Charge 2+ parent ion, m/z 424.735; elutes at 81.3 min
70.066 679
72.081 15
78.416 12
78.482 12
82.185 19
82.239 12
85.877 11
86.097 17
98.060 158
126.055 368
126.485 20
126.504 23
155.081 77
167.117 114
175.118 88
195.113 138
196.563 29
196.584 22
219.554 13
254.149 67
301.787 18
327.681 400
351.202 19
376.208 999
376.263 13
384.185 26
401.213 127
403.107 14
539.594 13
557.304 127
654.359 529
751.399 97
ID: PPPGVPER (prob. 0.99)
Calculated monoisotopic mass: 847.4552 Da
Bonds covered: 5 of 7
Protein: 7alpha-cephem-methoxylase P8 chain (SMACR_02342, A0A8S8ZXA4)
Protein positions: 43-50
Organism: Sordaria macrospora
Precursor neutral mass: 847.455 Da
Specificity: one end was not made by the enzyme
Ion assignments:
70.066	imm. P
72.081	imm. V
155.081	internal-PG
167.117	a2
175.118	y1
195.113	b2
254.149	internal-PGV
327.681	y6²⁺
351.202	internal-PPGV
376.208	y7²⁺
384.185	y3-NH3
401.213	y3
557.304	y5
654.359	y6
751.399	y7

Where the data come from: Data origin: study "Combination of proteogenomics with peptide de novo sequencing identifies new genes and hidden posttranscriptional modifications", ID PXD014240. The sample comes from Sordaria macrospora. Conditions of this sample: strain: R19027 (wild type); genotype: wild type; genome: PRJNA391581; material: mycelium; time: 7 days; medium: BMM liquid medium; method: trypsin digestion, pH 8. Digested with trypsin.